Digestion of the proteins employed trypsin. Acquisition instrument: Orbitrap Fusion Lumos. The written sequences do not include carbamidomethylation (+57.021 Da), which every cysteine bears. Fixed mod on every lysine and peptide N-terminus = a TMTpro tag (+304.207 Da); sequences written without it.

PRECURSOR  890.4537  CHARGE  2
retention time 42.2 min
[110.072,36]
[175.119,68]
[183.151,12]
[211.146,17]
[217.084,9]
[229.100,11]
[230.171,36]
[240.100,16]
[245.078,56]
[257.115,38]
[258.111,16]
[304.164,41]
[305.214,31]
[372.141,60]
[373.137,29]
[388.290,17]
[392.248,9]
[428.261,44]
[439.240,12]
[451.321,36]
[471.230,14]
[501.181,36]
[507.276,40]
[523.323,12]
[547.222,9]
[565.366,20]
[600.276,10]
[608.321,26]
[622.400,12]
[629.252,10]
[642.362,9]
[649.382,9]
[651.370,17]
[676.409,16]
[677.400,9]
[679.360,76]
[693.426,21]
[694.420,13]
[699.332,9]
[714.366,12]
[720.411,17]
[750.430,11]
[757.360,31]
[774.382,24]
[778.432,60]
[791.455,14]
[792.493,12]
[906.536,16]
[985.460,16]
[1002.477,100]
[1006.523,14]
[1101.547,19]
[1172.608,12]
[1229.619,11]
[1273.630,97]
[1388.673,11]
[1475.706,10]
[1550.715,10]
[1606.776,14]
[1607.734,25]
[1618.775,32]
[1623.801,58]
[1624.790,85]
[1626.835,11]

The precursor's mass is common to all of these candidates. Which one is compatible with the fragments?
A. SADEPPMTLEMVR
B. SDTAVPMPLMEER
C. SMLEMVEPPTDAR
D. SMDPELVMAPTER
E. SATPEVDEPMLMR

Which one? B, SDTAVPMPLMEER. Looking at matched b and y ions, we get 3 for A, 13 for B, 3 for C, 4 for D and 3 for E.

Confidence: 99%
Identified fragments: y1 (175.12); y2 (304.16); tag ion (305.21); b1 (392.25); internal-PMPL (439.24); internal-PLME (471.23); b2 (507.28); y4-17 (547.22); internal-PLMEE (600.28); b3 (608.32); a4 (651.37); b4 (679.36); a5 (750.43); y6-17 (757.36); y6 (774.38); b5 (778.43); y8-17 (985.46); y8 (1002.48); b7 (1006.52); y9 (1101.55); y11 (1273.63); y12 (1388.67)